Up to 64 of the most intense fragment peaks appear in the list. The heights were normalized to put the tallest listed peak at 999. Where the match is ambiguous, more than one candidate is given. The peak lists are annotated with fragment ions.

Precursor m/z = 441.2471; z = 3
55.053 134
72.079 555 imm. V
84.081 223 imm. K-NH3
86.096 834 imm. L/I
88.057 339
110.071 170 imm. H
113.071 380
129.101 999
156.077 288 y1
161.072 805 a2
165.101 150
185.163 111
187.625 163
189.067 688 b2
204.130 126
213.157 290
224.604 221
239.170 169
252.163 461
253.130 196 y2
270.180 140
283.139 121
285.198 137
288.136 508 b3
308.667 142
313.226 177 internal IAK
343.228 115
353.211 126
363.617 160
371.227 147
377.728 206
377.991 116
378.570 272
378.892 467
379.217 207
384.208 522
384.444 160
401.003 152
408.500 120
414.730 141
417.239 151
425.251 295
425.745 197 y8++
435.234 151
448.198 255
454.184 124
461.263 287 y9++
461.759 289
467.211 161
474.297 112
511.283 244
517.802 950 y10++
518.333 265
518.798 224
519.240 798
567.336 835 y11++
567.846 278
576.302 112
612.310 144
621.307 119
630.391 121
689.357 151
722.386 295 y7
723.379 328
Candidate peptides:
1. GMVIAKPGTITPH: fair, 70%
2. GMVLAKPGTITPH: speculative, 25%
I/L variants: identical fragment masses.
Observed mass: 1320.719 Da

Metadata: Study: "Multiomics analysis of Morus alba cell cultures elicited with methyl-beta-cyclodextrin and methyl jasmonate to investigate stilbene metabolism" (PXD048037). The sample is from Morus alba. The peptides result from digestion with trypsin. Fragmentation: CID; instrument: 6550 iFunnel Q-TOF LC/MS.